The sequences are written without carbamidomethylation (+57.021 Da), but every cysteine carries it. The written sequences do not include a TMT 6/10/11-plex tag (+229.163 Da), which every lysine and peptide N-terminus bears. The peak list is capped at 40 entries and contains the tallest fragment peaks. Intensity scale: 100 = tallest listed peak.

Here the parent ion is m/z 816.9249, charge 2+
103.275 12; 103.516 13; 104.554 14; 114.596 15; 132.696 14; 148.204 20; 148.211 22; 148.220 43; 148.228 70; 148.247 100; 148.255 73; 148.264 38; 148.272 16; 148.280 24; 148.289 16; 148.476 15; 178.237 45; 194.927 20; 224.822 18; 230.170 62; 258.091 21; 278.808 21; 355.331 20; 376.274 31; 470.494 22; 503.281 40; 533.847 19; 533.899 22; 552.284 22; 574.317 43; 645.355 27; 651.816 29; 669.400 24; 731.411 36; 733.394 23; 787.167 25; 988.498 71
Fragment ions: 230.170 (whole tag) | 376.274 (y1) | 503.281 (b2) | 574.317 (b3) | 645.355 (b4) | 731.411 (y4) | 988.498 (y6)
Match: SWAAPCPEEK
Conf.: confident, 99%
Modifications: only the fixed ones
Molecular formula: C67[13C]8H115N15[15N]2O21S
Monoisotopic mass: 1631.8383 Da
Error: -1.9 ppm
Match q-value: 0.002
Protein: Phosphatidylinositol-glycan-specific phospholipase D (GPLD1, A0ABI7ZE68)
Protein's organism: Felis catus

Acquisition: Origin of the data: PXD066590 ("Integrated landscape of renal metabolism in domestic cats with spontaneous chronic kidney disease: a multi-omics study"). Taxon: Felis catus. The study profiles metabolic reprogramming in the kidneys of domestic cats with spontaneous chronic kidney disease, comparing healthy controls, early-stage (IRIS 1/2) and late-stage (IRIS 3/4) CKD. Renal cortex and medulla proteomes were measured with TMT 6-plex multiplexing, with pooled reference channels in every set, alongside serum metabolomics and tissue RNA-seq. Sample conditions: material: kidney medulla. The protease here was trypsin. For these measurements the instrument was Orbitrap Fusion Lumos.